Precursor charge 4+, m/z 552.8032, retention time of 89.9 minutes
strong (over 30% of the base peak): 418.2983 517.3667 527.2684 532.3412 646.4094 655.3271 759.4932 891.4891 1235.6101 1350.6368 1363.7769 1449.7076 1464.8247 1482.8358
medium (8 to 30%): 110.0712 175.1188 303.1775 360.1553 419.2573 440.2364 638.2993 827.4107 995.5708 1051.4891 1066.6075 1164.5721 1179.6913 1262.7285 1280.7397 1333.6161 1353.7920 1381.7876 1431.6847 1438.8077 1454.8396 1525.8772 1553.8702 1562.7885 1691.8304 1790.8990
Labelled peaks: y(1) +R 175.1188, y(2) +Q 303.1775, y(3) +H 440.2364, y(4) +S 527.2684, y(5) +Q 655.3271, y(7) +TA 827.4107, y(12) 1350.6368, y(13) +V 1449.7076, y(14) +I 1562.7885, y(15) +E 1691.8304, y(16) +V 1790.8990, b(1) +(+304.21)-I 418.2983, b(2) +V 517.3667, b(3) +E 646.4094, b(4) +I 759.4932, b(6) +VD(+21.98) 995.5708, b(7) +A 1066.6075, b(8) +I 1179.6913, b(9) +T 1280.7397, b(10) +T 1381.7876, b(11) +T 1482.8358, b(12) +A 1553.8702, y(5)-NH3 638.2993, y(12)-NH3 1333.6161, y(13)-H2O 1431.6847, b(9)-H2O 1262.7285, b(10)-H2O 1363.7769, b(11)-H2O 1464.8247, a(10) 1353.7920, a(11) 1454.8396, a(12) 1525.8772, immonium H 110.0712
Match: (+304.21)-IVEIVDAITTTAQSHQR, carrying a sodium ion in place of a proton (+21.982 Da) at an undetermined site
ID confidence: very likely
Protein: ATP-dependent 6-phosphofructokinase, muscle type (Pfkm, P47858)

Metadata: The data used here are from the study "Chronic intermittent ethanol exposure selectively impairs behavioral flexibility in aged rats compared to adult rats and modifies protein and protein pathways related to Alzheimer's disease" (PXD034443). Species of origin: Rattus norvegicus. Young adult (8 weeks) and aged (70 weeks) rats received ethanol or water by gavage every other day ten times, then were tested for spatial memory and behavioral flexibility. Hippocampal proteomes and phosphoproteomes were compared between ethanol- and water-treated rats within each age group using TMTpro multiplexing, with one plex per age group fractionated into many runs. The proteins underwent trypsin digestion. MS used: Q Exactive HF.